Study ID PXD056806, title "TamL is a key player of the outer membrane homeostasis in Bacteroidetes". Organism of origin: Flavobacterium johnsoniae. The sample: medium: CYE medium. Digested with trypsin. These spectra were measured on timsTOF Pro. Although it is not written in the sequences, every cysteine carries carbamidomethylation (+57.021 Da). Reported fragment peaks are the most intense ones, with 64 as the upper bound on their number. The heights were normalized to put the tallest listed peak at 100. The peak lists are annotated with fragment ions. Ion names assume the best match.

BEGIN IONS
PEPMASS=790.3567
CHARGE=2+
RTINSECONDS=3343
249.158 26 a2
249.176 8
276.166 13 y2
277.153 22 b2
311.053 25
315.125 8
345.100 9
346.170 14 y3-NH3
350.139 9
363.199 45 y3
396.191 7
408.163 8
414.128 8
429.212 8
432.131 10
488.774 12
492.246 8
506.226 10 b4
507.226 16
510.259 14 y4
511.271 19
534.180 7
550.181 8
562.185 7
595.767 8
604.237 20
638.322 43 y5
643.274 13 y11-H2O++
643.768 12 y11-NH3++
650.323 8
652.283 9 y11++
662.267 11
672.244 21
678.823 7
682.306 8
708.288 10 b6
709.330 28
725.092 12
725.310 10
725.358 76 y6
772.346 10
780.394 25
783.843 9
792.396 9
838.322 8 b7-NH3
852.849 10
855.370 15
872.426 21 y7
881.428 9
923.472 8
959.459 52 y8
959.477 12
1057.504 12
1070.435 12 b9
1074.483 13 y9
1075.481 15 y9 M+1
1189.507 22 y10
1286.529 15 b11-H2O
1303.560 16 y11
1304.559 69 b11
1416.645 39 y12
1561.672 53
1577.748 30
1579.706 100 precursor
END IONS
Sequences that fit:
1. YLNDDSFSQFSTR (confidence 99%)
Molecular formula: C69H98N18O25
Precursor error: +2.4 ppm
Matched intensity: 58%
Cleavages seen: 11 of 12
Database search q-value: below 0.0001
Precursor neutral mass: 1578.699 Da
Order not shown by the fragments: T12-R13